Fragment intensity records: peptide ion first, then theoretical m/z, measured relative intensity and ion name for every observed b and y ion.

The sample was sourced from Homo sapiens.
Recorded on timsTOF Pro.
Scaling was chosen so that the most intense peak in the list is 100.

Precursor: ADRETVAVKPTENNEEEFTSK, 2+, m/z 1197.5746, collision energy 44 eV
335.193   100 <y3>
472.215   28 <b4>
672.331   58 <b6>
842.437   75 <b8>
970.532   78 <b9>
1067.584   28 <b10>

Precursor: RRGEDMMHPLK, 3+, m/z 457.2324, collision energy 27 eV
260.197   79 <y2>
307.654   61 <b5 2+>
357.250   73 <y3>
373.174   41 <b6 2+>
436.212   46 <y7 2+>
438.694   81 <b7 2+>
507.224   100 <b8 2+>
555.750   36 <b9 2+>
607.294   38 <y10 2+>
612.292   28 <b10 2+>
614.300   7 <b5>
745.341   23 <b6>
756.390   39 <y6>
876.381   79 <b7>
1013.440   39 <b8>

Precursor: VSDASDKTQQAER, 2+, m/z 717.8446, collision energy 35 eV
302.135   44 <b3>
373.172   62 <b4>
375.199   46 <y3>
503.257   100 <y4>
631.316   39 <y5>
732.363   46 <y6>
975.485   59 <y8>

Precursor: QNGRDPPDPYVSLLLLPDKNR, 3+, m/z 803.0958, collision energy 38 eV
300.130   53 <b3>
371.714   79 <y6 2+>
383.186   65 <b7 2+>
417.257   43 <y3>
440.699   63 <b8 2+>
532.284   30 <y4>
541.340   48 <y9 2+>
570.757   100 <b10 2+>
571.258   52 <b5>
584.856   37 <y10 2+>
620.291   57 <b11 2+>
629.337   72 <y5>
634.390   55 <y11 2+>
663.807   22 <b12 2+>
720.349   11 <b13 2+>
742.421   66 <y6>
764.448   65 <y13 2+>
776.891   87 <b14 2+>
855.505   12 <y7>
880.391   28 <b8>
919.015   26 <y16 2+>
968.589   58 <y8>
996.015   43 <b18 2+>
1081.673   26 <y9>
1140.111   11 <y20 2+>
1140.507   24 <b10>
1168.705   39 <y10>
1326.607   23 <b12>
1527.889   16 <y13>

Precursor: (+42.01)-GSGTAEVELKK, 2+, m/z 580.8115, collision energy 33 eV
275.208   64 <y2>
345.140   24 <b4>
388.292   43 <y3>
517.334   48 <y4>
545.220   38 <b6>
616.403   100 <y5>
745.445   52 <y6>
816.483   50 <y7>
917.530   46 <y8>
974.552   40 <y9>
1061.584   34 <y10>

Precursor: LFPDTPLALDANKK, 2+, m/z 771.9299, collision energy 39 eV
261.160   21 <b2>
389.251   42 <y3>
460.288   55 <y4>
473.239   46 <b4>
574.287   43 <b5>
575.315   52 <y5>
688.399   75 <y6>
759.436   65 <y7>
784.424   42 <b7>
872.520   49 <y8>
969.573   100 <y9>
1070.620   52 <y10>
1185.647   9 <y11>
1282.700   54 <y12>

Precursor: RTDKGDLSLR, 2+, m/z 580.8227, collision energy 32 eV
373.183   63 <b3>
488.319   100 <y4>
501.278   39 <b4>
660.367   66 <y6>
673.326   83 <b6>
788.462   57 <y7>
873.442   39 <b8>
903.489   53 <y8>
986.527   71 <b9>
1004.537   54 <y9>

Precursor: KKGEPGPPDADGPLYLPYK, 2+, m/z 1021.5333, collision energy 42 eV
314.219   36 <b3>
407.229   75 <y3>
443.261   100 <b4>
520.313   57 <y4>
597.336   23 <b6>
906.468   9 <b9>
950.535   51 <y8>
1092.532   47 <b11>

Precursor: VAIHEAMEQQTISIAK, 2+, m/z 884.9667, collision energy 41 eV
331.234   72 <y3>
418.266   78 <y4>
421.256   68 <b4>
531.350   38 <y5>
550.298   100 <b5>
621.336   49 <b6>
632.398   53 <y6>
752.376   8 <b7>
760.456   26 <y7>
881.419   42 <b8>
888.515   26 <y8>
1009.477   31 <b9>
1017.557   7 <y9>
1137.536   20 <b10>
1148.598   7 <y10>
1219.635   7 <y11>
1348.678   15 <y12>
1351.667   24 <b12>
1485.737   10 <y13>

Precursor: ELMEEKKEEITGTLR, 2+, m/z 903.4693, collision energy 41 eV
243.134   74 <b2>
288.203   74 <y2>
374.174   96 <b3>
446.272   68 <y4>
503.217   34 <b4>
547.320   37 <y5>
660.404   16 <y6>
760.355   29 <b6>
789.446   68 <y7>
888.450   29 <b7>
918.489   56 <y8>
1017.492   100 <b8>
1046.584   51 <y9>
1174.679   38 <y10>